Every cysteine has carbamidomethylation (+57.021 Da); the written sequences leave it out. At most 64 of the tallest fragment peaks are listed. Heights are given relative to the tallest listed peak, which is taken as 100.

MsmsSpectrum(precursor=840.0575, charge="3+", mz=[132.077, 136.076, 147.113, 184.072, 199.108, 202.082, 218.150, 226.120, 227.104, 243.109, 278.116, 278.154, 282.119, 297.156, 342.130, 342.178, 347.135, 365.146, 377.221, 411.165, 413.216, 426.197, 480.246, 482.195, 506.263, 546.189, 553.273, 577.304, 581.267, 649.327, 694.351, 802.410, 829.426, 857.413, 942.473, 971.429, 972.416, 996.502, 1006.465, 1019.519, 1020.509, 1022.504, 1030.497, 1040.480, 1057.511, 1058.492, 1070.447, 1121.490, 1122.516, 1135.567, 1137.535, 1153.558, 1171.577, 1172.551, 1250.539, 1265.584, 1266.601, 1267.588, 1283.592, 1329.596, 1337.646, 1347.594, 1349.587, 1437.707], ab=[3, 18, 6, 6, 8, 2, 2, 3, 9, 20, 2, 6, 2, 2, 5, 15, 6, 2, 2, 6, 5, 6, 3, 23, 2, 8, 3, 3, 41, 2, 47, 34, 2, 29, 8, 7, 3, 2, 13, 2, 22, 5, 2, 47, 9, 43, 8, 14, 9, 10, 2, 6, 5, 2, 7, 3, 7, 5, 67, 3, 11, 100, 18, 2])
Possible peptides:
- GSHEAVLYNSIPEN(+0.98)GM(+15.99)PQAEVMK 0.99
Modifications: deamidation on N14 and oxidation on M16 | Formula: C107H168N28O38S2 | Calculated monoisotopic mass: 2517.1516 Da | Precursor error: -0.4 ppm | Source protein: phenylalanine--tRNA ligase (LOC113496381, A0A7E5VSX5) | Position in protein: 69-91 | Taxon: Trichoplusia ni
Annotation:
* 136.076 = imm Y
* 147.113 = y1
* 184.072 = NS-H2O internal
* 199.108 = PE-CO internal
* 202.082 = NS internal
* 226.120 = PQ internal
* 227.104 = PE internal
* 278.154 = y2
* 282.119 = b3
* 297.156 = PQA internal
* 342.130 = PEN(+0.98) internal
* 347.135 = YNS-H2O internal
* 365.146 = YNS internal
* 377.221 = y3
* 411.165 = b4
* 426.197 = PQAE internal
* 482.195 = b5
* 506.263 = y4
* 546.189 = PEN(+0.98)GM(+15.99) internal
* 553.273 = a6
* 577.304 = y5
* 581.267 = b6
* 694.351 = b7
* 802.410 = y7
* 857.413 = b8
* 942.473 = y9-CH4SO
* 971.429 = b18++
* 1006.465 = y9
* 1030.497 = a10
* 1040.480 = b10-H2O
* 1058.492 = b10
* 1121.490 = y10
* 1153.558 = b11-H2O
* 1171.577 = b11
* 1250.539 = y11
* 1283.592 = y12-CH4SO
* 1329.596 = y12-H2O
* 1347.594 = y12

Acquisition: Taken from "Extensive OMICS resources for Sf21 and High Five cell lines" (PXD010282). The study's record names Spodoptera frugiperda and Trichoplusia ni. Sample conditions: strain: High Five; material: cells; extract: tryptic peptides, high pH reversed-phase prefractionated; method: MaxQuant Andromeda peak list, HCD FTMS. The peptides come from proteins digested with trypsin. Fragment m/z values are singly charged equivalents where a charge could be assigned, and as recorded otherwise.